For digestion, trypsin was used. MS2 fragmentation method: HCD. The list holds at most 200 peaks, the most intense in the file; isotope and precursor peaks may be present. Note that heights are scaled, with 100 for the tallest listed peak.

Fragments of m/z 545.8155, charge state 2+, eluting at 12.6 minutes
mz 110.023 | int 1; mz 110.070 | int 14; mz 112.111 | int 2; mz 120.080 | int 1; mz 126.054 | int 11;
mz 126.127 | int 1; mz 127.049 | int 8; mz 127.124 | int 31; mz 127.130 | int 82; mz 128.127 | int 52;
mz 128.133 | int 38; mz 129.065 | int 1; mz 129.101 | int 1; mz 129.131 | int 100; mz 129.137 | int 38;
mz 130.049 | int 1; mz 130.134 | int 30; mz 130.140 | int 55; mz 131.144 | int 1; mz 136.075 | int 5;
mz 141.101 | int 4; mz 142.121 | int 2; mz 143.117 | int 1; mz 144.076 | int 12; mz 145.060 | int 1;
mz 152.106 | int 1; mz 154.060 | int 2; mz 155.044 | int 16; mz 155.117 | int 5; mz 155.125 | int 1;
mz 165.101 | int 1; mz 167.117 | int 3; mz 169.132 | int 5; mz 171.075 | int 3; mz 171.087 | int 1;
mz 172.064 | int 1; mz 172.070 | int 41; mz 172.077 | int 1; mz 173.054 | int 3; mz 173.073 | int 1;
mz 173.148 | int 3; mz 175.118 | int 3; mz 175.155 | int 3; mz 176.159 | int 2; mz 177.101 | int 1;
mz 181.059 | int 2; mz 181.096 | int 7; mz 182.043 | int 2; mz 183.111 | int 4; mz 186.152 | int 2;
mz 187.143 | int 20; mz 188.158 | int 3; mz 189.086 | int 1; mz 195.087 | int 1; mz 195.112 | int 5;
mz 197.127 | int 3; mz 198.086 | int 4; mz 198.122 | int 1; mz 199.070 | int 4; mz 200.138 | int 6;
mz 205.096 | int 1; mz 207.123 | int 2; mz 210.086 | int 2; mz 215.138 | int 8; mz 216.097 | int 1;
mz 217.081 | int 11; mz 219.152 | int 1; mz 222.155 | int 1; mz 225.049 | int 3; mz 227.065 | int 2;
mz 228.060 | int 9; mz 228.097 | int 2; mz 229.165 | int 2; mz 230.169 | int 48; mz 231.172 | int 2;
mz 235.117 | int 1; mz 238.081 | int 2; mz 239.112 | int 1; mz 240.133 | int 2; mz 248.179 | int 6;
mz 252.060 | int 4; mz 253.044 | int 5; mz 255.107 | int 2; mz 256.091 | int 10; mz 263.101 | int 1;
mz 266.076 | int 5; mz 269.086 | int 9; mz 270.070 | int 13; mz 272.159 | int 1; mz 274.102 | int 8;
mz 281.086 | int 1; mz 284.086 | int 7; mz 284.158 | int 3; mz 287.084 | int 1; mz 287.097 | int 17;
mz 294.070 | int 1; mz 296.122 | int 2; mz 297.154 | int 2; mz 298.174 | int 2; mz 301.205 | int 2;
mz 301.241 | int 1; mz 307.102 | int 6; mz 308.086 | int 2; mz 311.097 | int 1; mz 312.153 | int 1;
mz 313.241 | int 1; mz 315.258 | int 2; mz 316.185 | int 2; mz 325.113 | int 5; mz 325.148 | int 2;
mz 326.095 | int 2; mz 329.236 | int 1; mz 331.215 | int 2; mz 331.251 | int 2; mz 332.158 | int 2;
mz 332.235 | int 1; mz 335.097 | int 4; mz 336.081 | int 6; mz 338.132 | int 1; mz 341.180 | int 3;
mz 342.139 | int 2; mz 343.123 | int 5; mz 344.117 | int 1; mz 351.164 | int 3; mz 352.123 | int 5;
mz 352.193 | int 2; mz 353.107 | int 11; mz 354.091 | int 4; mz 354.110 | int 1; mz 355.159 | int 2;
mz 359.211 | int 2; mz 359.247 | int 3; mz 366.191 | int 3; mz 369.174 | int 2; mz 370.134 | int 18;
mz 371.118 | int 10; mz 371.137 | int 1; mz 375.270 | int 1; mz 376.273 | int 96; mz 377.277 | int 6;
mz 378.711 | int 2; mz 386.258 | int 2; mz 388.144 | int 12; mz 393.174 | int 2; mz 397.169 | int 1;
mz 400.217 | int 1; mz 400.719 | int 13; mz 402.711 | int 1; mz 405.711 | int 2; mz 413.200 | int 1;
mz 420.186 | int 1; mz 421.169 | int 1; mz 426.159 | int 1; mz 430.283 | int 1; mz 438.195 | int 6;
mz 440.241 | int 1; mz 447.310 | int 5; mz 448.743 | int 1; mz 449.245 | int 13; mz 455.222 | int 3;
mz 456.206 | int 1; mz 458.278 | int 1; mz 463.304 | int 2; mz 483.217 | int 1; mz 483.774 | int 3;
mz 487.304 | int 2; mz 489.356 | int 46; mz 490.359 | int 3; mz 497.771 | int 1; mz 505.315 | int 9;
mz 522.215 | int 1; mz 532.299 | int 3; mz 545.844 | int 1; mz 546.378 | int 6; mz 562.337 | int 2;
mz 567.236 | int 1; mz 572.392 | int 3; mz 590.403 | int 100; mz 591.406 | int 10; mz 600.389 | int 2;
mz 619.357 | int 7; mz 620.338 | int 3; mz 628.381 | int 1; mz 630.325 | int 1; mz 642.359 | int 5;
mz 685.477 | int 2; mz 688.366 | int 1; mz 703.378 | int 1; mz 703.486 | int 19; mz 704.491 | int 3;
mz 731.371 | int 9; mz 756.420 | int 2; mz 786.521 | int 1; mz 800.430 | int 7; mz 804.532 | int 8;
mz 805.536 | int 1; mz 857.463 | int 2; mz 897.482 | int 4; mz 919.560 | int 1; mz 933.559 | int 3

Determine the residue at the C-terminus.
Residue: lysine (K).

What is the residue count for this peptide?
8 residues long.

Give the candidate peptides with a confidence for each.
NGDTITIK(tmt) [99%]

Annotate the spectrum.
376.273 y1 +K(tmt), 489.356 y2 +I, 590.403 y3 +T, 703.486 y4 +I, 804.532 y5 +T, 919.560 y6 +D, 172.070 b2 +NG, 287.097 b3 +D, 388.144 b4 +T, 359.247 y1-NH3, 572.392 y3-H2O, 685.477 y4-H2O, 786.521 y5-H2O, 154.060 b2-H2O, 155.044 b2-NH3, 269.086 b3-H2O, 270.070 b3-NH3, 370.134 b4-H2O, 371.118 b4-NH3, 483.217 b5-H2O, 144.076 a2, 145.060 GD-CO internal, 173.054 GD internal, 187.143 TI-CO internal, 189.086 DT-CO internal, 197.127 TI-H2O internal, 199.070 DT-H2O internal, 215.138 TI internal, 217.081 DT internal, 256.091 GDT-H2O internal, 274.102 GDT internal, 298.174 TIT-H2O internal, 316.185 TIT internal, 230.169 intact tag, 126.127 reporter, 127.124 reporter, 127.130 reporter, 128.127 reporter, 128.133 reporter, 129.131 reporter, 129.137 reporter, 130.134 reporter, 130.140 reporter, 131.144 reporter, 173.073 b2 isotope, 231.172 intact tag isotope, 371.137 b4-H2O isotope, 377.277 y1 isotope, 490.359 y2 isotope, 591.406 y3 isotope, 704.491 y4 isotope, 805.536 y5 isotope

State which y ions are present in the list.
y1, y2, y3, y4, y5 and y6.

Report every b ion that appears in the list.
b2, b3 and b4.

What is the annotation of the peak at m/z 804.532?
The ion y5 accounts for m/z 804.532: the last 5 residues (TITIK), charge 1+.

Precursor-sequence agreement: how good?
The computed m/z is 545.8189; the error is therefore -6.3 ppm.